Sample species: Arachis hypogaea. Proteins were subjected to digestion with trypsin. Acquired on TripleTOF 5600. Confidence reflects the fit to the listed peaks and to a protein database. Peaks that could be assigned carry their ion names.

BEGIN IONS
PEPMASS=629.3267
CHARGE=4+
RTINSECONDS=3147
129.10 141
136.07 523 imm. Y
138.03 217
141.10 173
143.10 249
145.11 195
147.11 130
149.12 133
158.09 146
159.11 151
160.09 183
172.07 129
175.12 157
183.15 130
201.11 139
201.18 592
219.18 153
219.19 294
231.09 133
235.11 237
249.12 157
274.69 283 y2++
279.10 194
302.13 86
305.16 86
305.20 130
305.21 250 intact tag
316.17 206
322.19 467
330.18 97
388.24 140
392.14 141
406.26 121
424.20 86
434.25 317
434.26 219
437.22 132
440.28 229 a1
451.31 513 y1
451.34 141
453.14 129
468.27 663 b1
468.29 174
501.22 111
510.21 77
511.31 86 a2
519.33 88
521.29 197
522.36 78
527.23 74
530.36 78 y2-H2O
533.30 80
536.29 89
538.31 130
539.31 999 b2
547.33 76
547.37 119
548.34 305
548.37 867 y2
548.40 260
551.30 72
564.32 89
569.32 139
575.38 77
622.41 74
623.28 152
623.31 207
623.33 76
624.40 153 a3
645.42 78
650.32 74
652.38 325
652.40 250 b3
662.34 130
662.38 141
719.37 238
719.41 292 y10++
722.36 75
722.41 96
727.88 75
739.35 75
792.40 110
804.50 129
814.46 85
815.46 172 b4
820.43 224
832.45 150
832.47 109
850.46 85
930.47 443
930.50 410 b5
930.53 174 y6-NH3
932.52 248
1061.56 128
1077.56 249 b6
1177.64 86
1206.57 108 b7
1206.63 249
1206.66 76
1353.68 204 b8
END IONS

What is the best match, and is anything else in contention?
[iTRAQ8plex]-YAIYDFEFLTEGNVPK[iTRAQ8plex]
Assignment confidence: firm, 99%

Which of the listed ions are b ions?
b1, b2, b3, b4, b5, b6, b7 and b8.

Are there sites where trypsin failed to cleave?
None.

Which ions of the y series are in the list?
y1, y2 and y10.

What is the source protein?
ADF-H domain-containing protein (Ahy_B09g097955, A0A444XQ95), residues 191 to 206; the same sequence is also encoded elsewhere (other genes: 3).